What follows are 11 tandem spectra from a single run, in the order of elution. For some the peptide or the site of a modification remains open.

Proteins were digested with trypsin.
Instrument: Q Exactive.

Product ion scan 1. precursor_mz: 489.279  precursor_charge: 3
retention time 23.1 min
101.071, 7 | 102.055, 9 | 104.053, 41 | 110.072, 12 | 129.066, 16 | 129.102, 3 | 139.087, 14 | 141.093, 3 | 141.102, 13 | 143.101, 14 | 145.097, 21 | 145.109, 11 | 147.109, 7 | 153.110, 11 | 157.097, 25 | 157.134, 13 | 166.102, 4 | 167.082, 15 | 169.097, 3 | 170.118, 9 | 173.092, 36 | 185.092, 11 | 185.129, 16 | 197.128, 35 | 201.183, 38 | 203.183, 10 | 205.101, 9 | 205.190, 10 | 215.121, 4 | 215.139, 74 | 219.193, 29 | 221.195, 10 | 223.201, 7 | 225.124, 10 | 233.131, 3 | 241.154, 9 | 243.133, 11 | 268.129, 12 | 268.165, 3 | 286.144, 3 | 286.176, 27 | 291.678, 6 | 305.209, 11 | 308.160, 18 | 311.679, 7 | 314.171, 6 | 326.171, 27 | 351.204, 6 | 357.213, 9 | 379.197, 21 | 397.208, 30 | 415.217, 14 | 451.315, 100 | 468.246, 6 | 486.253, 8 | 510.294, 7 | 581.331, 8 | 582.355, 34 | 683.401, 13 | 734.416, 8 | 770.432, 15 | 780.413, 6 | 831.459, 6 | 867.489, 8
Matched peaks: 451.315: y_1, 582.355: y_2, 291.678: y_2(2+), 683.401: y_3, 770.432: y_4, 867.489: y_5, 243.133: b_2, 415.217: b_4, 225.124: b_2-H2O, 326.171: b_3-H2O, 397.208: b_4-H2O, 510.294: b_5-H2O, 581.331: b_6-H2O, 102.055: a_1, 215.139: a_2, 141.102: int(AP-CO), 145.097: int(TA-CO), 157.097: int(PS-CO), 157.134: int(AL-CO), 167.082: int(PS-H2O), 169.097: int(AP), 173.092: int(TA), 185.092: int(PS), 185.129: int(AL), 268.165: int(ITA-H2O), 286.176: int(ITA), 357.213: int(TALA), 104.053: M immonium, 305.209: intact tag
Candidate: EITALAPSTMK(+304.21)
Probability: 99%

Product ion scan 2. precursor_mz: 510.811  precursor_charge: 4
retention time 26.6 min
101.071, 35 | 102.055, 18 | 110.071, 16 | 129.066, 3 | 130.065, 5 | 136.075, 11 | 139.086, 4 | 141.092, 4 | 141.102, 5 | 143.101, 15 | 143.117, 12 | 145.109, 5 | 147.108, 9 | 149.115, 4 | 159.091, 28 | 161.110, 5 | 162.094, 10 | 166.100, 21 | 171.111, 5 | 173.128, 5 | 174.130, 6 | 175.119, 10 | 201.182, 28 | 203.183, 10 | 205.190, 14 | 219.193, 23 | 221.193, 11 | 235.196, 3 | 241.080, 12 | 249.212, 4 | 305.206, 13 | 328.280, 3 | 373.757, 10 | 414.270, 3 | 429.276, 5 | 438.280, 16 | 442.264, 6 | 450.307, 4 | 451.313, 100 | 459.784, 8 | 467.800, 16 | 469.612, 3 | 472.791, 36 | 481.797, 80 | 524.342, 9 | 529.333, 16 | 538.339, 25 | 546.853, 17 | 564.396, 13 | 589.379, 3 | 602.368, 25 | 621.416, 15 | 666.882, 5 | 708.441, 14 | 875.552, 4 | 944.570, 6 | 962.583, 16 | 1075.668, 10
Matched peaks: 451.313: y_1, 564.396: y_2, 621.416: y_3, 875.552: b_5, 438.280: b_5(2+), 962.583: b_6, 481.797: b_6(2+), 1075.668: b_7, 538.339: b_7(2+), 602.368: b_8(2+), 666.882: b_9(2+), 429.276: b_5-H2O(2+), 944.570: b_6-H2O, 472.791: b_6-H2O(2+), 529.333: b_7-H2O(2+), 143.117: int(GL-CO), 171.111: int(GL), 101.071: Q immonium, 102.055: E immonium
Candidate: (+304.21)-R(+14.02)LTVSSLQESGLK(+304.21)
Probability: 85%

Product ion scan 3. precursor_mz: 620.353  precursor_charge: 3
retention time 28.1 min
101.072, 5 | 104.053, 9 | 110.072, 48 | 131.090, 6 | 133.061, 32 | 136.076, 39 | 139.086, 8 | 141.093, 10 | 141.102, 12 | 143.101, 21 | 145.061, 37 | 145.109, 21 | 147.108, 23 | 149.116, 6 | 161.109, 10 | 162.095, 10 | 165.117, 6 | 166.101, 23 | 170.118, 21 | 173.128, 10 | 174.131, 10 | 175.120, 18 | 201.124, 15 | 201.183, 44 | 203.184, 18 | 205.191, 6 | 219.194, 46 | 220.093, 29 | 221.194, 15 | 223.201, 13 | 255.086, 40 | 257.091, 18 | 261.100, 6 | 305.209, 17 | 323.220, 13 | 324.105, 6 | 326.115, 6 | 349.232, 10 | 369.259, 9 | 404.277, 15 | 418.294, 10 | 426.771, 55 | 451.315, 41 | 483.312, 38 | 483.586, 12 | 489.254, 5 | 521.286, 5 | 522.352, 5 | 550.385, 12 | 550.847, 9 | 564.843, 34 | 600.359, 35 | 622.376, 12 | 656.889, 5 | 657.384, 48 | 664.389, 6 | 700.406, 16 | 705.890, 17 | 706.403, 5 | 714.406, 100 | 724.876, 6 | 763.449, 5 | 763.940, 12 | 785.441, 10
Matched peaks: 133.061: y_2, 220.093: y_3, 369.259: b_1(2+), 426.771: b_2(2+), 483.312: b_3(2+), 564.843: b_4(2+), 600.359: b_5(2+), 657.384: b_6(2+), 714.406: b_7(2+), 763.940: b_8(2+), 705.890: b_7-NH3(2+), 136.076: Y immonium, 305.209: intact tag
Candidate: (+304.21)-K(+304.21)DLYANNVLSGG
Probability: 99%

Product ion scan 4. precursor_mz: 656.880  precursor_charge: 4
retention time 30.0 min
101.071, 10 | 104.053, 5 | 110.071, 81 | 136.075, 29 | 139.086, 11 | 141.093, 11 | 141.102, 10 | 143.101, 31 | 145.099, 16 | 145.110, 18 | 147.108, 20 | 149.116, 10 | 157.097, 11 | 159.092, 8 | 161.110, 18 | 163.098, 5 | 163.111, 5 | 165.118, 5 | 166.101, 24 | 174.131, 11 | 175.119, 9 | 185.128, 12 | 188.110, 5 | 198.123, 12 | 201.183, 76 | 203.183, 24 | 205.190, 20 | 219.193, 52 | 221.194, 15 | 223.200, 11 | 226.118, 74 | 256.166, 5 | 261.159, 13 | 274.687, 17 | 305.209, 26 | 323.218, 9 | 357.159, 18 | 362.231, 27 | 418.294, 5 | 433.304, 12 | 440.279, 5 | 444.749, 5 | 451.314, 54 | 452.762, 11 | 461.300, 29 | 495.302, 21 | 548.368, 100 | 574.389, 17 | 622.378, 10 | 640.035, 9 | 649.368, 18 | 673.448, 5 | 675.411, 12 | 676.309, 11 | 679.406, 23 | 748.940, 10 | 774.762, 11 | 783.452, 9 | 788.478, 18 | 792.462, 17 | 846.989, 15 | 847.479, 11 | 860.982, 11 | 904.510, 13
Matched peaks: none made
Candidate: not identified

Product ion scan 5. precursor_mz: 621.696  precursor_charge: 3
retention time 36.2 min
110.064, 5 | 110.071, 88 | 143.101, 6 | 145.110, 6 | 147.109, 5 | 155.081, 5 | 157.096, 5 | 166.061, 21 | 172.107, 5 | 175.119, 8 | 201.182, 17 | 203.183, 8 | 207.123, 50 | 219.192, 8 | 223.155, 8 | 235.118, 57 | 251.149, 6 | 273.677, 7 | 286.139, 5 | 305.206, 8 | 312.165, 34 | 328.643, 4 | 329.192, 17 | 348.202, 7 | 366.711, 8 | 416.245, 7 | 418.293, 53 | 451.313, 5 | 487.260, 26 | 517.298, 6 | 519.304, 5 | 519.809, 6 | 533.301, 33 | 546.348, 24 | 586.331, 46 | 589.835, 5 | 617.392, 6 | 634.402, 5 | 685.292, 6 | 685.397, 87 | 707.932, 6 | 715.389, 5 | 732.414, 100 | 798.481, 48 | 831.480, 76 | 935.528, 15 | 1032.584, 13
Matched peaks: 175.119: y_1, 329.192: y_3, 487.260: y_5, 586.331: y_6, 685.397: y_7, 798.481: y_8, 935.528: y_9, 1032.584: y_10, 418.293: b_1, 546.348: b_2, 617.392: b_3, 831.480: b_5, 533.301: b_7(2+), 589.835: b_8(2+), 312.165: y_3-NH3, 155.081: int(PG), 157.096: int(VG), 207.123: int(PH-CO), 223.155: int(HI-CO), 235.118: int(PH), 251.149: int(HI), 286.139: int(AE(+14.02)A), 348.202: int(PHI), 110.071: H immonium
Candidate: (+304.21)-LQAE(+14.02)APHIVVGTPGR
Probability: 85%

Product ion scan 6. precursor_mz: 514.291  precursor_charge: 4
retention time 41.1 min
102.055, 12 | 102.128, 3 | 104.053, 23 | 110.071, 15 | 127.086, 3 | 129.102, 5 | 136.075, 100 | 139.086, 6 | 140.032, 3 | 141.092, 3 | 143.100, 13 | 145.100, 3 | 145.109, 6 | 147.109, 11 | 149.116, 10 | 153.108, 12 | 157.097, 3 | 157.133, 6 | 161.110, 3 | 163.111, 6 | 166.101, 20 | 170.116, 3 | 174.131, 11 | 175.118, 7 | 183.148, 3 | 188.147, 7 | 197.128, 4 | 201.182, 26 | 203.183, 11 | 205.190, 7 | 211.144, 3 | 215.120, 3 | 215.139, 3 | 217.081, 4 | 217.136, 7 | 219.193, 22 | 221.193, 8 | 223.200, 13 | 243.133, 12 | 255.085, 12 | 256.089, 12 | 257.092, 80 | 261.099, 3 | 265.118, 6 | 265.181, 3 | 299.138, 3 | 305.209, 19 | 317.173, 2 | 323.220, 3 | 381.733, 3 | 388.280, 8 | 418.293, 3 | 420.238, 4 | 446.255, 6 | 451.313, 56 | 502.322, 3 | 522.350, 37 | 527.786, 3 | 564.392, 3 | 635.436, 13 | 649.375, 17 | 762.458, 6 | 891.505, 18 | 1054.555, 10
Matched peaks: 451.313: y_1, 522.350: y_2, 635.436: y_3, 649.375: b_3, 762.458: b_4, 381.733: b_4(2+), 891.505: b_5, 446.255: b_5(2+), 1054.555: b_6, 527.786: b_6(2+), 502.322: b_2-H2O, 102.055: E immonium, 104.053: M immonium, 136.075: Y immonium, 305.209: intact tag
Candidate: K(+304.21)SEIEYYAMLAK(+304.21)
Probability: 85%
Next best: (+304.21)-KSEIEYYAMLAK(+304.21) 5%

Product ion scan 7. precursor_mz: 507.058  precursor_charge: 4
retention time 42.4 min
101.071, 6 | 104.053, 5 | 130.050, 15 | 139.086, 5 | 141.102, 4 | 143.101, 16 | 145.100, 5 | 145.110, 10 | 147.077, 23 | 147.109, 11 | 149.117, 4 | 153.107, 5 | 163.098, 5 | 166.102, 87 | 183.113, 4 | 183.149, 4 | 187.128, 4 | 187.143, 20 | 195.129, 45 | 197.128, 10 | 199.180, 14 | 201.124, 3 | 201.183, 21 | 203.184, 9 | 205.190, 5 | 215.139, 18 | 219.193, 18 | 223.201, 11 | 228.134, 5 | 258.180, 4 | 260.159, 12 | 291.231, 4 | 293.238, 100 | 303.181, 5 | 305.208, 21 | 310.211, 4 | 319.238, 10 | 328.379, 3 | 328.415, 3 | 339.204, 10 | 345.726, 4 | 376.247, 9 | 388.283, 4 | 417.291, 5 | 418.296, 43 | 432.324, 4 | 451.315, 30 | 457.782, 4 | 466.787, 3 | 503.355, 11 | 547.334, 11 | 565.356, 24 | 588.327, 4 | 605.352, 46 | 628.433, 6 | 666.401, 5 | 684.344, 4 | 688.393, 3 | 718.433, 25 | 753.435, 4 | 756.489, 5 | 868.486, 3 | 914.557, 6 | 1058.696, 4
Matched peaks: 451.315: y_1, 565.356: y_2, 666.401: y_3, 753.435: y_4, 547.334: y_7(2+), 605.352: b_3, 303.181: b_3(2+), 718.433: b_4, 466.787: b_6(2+), 588.327: b_3-NH3, 914.557: b_6-H2O, 457.782: b_6-H2O(2+), 305.208: intact tag
Candidate: K(+304.21)GDILTLLNSTNK(+304.21)
Probability: 70%
Next best: (+304.21)-KGDILTLLNSTNK(+304.21) 25%

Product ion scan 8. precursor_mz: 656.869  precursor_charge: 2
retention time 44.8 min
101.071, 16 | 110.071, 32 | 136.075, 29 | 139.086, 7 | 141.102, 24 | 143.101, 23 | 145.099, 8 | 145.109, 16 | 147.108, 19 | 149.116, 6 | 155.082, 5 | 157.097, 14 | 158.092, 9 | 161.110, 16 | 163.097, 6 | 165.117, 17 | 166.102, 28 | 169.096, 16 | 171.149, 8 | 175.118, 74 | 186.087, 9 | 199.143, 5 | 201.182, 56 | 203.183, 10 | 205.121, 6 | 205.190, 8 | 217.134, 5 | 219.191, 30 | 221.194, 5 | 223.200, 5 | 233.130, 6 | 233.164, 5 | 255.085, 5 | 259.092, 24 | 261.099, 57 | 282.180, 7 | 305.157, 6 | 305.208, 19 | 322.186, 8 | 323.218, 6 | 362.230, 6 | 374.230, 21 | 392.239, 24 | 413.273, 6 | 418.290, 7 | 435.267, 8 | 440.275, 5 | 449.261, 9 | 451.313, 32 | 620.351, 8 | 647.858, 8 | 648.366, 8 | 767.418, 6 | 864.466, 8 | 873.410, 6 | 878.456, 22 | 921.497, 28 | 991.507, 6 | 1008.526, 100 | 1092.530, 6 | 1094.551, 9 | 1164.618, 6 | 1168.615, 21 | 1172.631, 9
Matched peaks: 175.118: y_1, 322.186: y_2, 435.267: y_3, 620.351: y_5, 767.418: y_6, 864.466: y_7, 921.497: y_8, 392.239: b_1, 449.261: b_2, 878.456: b_6, 158.092: y_1-NH3, 305.157: y_2-NH3, 647.858: precursor-H2O(2+), 648.366: precursor-NH3(2+), 101.071: Q immonium
Candidate: (+304.21)-SGPFGQIFR
Probability: 50%
Next best: (+304.21)-SGPFGQLFR 50%

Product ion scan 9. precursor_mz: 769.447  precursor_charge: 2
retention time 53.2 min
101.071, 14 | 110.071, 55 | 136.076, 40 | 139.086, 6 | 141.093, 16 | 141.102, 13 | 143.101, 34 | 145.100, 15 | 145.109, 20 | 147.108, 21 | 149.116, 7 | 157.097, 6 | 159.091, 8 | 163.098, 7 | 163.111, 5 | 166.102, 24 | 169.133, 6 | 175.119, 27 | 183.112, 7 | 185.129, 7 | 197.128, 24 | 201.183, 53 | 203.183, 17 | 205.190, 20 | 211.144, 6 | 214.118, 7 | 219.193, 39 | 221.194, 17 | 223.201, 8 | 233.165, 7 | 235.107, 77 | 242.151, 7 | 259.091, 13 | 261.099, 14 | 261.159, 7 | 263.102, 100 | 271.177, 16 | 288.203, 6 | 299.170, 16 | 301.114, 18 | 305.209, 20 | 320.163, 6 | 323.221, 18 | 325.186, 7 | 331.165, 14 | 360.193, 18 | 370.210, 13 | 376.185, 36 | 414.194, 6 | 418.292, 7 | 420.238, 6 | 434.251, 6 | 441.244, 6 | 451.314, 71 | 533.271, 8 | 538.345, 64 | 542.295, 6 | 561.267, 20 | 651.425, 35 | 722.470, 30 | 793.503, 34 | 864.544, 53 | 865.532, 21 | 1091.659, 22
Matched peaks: 451.314: y_1, 538.345: y_2, 651.425: y_3, 722.470: y_4, 793.503: y_5, 864.544: y_6, 1091.659: y_9, 263.102: b_2, 376.185: b_3, 561.267: b_6, 235.107: a_2, 533.271: a_6, 185.129: int(LA), 214.118: int(AAA), 233.165: int(FL-CO), 242.151: int(LAG), 261.159: int(FL), 299.170: int(LAGG), 305.209: intact tag
Candidate: DFLAGGIAAAISK(+304.21)
Probability: 99%

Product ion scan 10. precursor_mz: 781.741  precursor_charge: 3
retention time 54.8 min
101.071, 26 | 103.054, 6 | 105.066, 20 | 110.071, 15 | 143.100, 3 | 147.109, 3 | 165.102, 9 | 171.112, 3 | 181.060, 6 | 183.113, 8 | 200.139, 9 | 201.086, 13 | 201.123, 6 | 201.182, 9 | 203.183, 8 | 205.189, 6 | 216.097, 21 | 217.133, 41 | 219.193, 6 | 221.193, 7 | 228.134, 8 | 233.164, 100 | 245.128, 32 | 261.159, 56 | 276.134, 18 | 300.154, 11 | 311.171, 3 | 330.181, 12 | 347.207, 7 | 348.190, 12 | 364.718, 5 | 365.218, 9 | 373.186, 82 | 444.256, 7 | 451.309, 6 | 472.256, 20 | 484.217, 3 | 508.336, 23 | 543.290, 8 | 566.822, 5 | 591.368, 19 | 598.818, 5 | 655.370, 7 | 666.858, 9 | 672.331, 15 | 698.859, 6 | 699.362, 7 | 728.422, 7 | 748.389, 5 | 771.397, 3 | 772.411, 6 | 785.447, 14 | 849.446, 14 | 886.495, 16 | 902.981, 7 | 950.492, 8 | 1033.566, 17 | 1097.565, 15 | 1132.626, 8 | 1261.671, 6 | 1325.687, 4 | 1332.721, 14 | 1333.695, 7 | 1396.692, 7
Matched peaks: 451.309: y_1, 508.336: y_2, 655.370: y_3, 849.446: y_5, 950.492: y_6, 1097.565: y_7, 598.818: y_8(2+), 1325.687: y_9, 1396.692: y_10, 698.859: y_10(2+), 748.389: y_11(2+), 261.159: b_2, 348.190: b_3, 591.368: y_3-CH4SO, 785.447: y_5-CH4SO, 886.495: y_6-CH4SO, 1033.566: y_7-CH4SO, 1132.626: y_8-CH4SO, 566.822: y_8-CH4SO(2+), 1261.671: y_9-CH4SO, 666.858: y_10-CH4SO(2+), 330.181: b_3-H2O, 233.164: a_2, 300.154: int(VAE), 373.186: int(QPF), 543.290: int(PFQVA), 672.331: int(PFQVAE), 101.071: Q immonium, 110.071: H immonium, 699.362: y_10(2+) M+1
Candidate: FLSQPFQVAEVFTGHM(+15.99)GK(+304.21)
Probability: 99%

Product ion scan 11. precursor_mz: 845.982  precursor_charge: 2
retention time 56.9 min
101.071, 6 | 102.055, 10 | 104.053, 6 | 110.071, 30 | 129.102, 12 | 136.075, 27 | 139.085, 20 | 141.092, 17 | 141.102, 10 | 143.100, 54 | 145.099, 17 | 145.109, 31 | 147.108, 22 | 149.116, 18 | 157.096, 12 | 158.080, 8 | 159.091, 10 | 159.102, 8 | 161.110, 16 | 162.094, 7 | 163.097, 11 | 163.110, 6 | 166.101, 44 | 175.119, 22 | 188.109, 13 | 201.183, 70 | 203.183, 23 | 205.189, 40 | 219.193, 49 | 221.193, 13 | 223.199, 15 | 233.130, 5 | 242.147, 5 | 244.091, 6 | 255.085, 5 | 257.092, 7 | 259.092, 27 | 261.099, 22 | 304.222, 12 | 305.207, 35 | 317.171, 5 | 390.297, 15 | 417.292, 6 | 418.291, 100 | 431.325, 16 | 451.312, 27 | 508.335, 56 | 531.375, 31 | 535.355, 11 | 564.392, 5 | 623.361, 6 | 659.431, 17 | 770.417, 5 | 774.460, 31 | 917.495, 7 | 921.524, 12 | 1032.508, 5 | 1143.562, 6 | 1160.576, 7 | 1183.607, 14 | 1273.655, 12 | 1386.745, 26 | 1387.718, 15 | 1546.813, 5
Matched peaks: 451.312: y_1, 508.335: y_2, 623.361: y_3, 917.495: y_5, 1032.508: y_6, 1160.576: y_7, 1273.655: y_8, 418.291: b_1, 531.375: b_2, 659.431: b_3, 774.460: b_4, 921.524: b_5, 1183.607: b_7, 390.297: a_1, 101.071: Q immonium, 305.207: intact tag
Candidate: (+304.21)-LLQDFFN(+0.98)GK(+304.21)
Probability: 99%